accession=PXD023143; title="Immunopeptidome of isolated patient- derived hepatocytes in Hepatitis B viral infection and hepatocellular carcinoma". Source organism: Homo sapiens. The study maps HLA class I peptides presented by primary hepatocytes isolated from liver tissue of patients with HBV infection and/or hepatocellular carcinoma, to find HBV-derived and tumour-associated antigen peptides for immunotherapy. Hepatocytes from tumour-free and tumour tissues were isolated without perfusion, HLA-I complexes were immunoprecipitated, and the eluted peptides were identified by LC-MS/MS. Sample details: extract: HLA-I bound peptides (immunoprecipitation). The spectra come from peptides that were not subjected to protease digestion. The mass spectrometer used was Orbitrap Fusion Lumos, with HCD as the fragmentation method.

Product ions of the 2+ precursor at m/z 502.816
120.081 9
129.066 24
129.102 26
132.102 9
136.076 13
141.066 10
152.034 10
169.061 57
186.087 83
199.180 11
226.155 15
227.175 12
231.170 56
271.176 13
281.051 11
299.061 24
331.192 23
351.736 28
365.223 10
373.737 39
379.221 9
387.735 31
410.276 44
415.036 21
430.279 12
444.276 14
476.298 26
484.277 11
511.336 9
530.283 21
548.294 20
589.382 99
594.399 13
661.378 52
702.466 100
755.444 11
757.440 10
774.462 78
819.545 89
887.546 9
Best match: GQPKHLLLV 99%
PTMs: none
Formula: C47H81N13O11
Calculated mass: 1003.6179 Da
Share of listed intensity explained: 75%
Residues whose order the peaks leave open: G1-Q2, P3-K4
Explained peaks: 169.061 [b2-NH3], 186.087 [b2], 199.180 [internal LL-CO], 226.155 [internal PK], 227.175 [internal LL], 231.170 [y2], 331.192 [b6++], 379.221 [b7-NH3++], 387.735 [b7++], 410.276 [y7++], 444.276 [b8++], 476.298 [internal PKHL], 530.283 [b5-H2O], 548.294 [b5], 589.382 [internal PKHLL], 594.399 [y5], 661.378 [b6], 702.466 [internal PKHLLL], 757.440 [b7-NH3], 774.462 [b7], 819.545 [y7], 887.546 [b8]